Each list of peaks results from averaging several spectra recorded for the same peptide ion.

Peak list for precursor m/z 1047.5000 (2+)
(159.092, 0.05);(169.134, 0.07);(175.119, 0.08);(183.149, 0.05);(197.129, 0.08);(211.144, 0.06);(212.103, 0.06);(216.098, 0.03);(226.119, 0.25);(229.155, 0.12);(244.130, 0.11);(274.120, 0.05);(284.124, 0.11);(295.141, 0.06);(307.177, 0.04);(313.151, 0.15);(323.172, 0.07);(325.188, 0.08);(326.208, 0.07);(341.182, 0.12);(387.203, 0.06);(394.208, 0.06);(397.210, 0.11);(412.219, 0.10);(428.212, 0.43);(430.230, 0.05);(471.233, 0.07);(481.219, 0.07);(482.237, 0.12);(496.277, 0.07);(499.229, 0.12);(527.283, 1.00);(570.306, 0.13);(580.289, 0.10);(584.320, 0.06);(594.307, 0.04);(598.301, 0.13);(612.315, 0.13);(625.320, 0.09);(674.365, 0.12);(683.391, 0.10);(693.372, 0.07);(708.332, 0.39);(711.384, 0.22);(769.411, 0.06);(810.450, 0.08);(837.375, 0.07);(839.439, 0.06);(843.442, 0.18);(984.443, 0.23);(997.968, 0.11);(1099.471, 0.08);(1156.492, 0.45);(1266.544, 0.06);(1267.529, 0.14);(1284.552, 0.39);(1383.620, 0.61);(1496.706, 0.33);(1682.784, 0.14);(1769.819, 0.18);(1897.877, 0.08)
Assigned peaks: 175.119 [y1]; 482.237 [y4]; 708.332 [y6]; 837.375 [y7]; 984.443 [y8]; 1099.471 [y9]; 1156.492 [y10]; 1284.552 [y11]; 1383.620 [y12]; 1496.706 [y13]; 1682.784 [y14]; 1769.819 [y15]; 1897.877 [y16]; 997.968 [y17^2]; 197.129 [b2]; 325.188 [b3]; 412.219 [b4]; 598.301 [b5]; 711.384 [b6]; 810.450 [b7]; 1266.544 [y11-H2O]; 1267.529 [y11-NH3]; 307.177 [b3-H2O]; 394.208 [b4-H2O]; 580.289 [b5-H2O]; 693.372 [b6-H2O]; 169.134 [a2]; 570.306 [a5]; 683.391 [a6]; 216.098 [internal QS]; 226.119 [internal PQ]; 274.120 [internal SW]; 295.141 [internal PQS-H2O]; 313.151 [internal PQS]; 387.203 [internal SWI]; 499.229 [internal PQSW]; 612.315 [internal PQSWI]; 159.092 [immonium W]
Peptide: VPQSWIVQGDFEPESGYR
Conf.: 0.99
Mods: none; Calculated mass: 2092.9854 Da; Residues the ladder does not order: P13-E14, S15-Y17

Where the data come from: Material from Escherichia coli was analysed. Fragmentation method: HCD.